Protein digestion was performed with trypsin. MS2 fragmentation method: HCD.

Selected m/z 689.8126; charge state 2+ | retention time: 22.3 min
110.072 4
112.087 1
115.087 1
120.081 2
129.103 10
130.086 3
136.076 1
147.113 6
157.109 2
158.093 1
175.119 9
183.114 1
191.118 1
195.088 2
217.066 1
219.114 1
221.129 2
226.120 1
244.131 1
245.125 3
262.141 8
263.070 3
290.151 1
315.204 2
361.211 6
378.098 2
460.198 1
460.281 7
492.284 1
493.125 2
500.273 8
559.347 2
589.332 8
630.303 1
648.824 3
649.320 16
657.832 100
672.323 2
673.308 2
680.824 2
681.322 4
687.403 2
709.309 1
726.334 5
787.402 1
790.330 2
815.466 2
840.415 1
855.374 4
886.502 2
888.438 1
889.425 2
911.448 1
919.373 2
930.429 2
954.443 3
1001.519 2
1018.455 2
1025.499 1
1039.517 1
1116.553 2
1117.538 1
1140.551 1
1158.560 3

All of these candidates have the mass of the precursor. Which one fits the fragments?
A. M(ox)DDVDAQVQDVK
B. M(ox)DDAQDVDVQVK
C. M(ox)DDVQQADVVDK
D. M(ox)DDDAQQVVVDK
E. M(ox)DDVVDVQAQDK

Answer: D (M(ox)DDDAQQVVVDK). Matches among the b and y ions: 6 for A, 6 for B, 8 for C, 12 for D and 7 for E.

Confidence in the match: 0.99
Labelled peaks:
- 129.103: y1-18
- 262.141: y2
- 460.281: y4
- 361.211: y3
- 147.113: y1
- 263.070: b2
- 130.086: y1-17
- 493.125: b4
- 886.502: y8
- 559.347: y5
- 815.466: y7
- 687.403: y6
- 378.098: b3
- 1116.553: y10
- 244.131: y2-18